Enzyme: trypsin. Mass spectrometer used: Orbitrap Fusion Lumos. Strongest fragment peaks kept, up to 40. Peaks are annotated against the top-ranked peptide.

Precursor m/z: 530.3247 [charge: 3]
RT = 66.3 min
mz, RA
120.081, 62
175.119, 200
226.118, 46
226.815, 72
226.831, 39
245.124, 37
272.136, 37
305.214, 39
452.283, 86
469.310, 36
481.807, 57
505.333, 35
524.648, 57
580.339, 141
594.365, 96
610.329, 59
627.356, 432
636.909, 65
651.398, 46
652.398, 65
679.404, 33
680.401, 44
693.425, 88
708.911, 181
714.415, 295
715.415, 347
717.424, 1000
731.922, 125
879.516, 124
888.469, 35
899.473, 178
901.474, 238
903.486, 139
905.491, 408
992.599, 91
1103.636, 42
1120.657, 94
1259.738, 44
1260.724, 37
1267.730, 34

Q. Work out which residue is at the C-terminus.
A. It is arginine (R).

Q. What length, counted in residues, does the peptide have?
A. It contains 10 residues.

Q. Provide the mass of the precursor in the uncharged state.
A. Taking the proton mass 1.00728 off the m/z and then multiplying by 3 gives 1587.952 Da.

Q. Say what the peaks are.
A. imm(F) (120.081), y1 (175.119), y2-17 (272.136), cleaved tag (305.214), b1 (452.283), b5(2+) (481.807), prec-17(3+) (524.648), b2 (580.339), b7(2+) (594.365), y5-17 (610.329), y5 (627.356), b3 (693.425), y7-17 (879.516), y8-17 (992.599), y9-17 (1120.657)

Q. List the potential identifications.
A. [TMTpro]-FQLLRPQINR (prob. 0.99)